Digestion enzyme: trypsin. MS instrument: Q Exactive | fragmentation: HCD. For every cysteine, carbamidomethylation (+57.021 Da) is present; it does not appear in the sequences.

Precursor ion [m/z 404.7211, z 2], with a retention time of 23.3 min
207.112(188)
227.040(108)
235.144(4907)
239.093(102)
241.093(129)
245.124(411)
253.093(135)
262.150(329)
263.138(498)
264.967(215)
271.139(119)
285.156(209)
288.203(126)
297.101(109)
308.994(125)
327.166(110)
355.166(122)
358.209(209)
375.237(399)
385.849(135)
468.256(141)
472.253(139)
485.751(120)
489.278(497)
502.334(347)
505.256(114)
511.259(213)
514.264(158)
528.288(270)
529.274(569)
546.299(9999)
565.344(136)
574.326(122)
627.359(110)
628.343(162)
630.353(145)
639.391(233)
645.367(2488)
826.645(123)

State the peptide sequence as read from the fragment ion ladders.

In neutral form, the 2+ precursor at m/z 404.7211 has a mass of 807.428 Da.

y series, read from the C-terminus, starting from water plus a proton (19.018):
y2 262.150: +243.132 = a gap consistent with D + K, or R + S
y3 375.237: +113.087 = L/I
y4 489.278: +114.041 = N
y5 546.299: +57.021 = G
y6 645.367: +99.068 = V
Step from the final y ion to the whole peptide (MH+): 163.07 = Y

Reading, N- to C-terminus: YVGNL[gap 243.132] (unresolved stretches are given as masses). I and L are not distinguished.

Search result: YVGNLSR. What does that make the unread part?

- SR: calculated 243.133, observed 243.132
Total: 807.424 Da calculated, 807.428 Da from the precursor.

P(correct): 0.99
Interpreted peaks:
546.299  y5
235.144  a2
645.367  y6
529.274  b5-18
263.138  b2
489.278  y4
245.124  b2-18
375.237  y3
262.150  y2
528.288  y5-18
285.156  internal GNL
358.209  y3-17
628.343  y6-17
472.253  y4-17
271.139  internal VGN
627.359  y6-18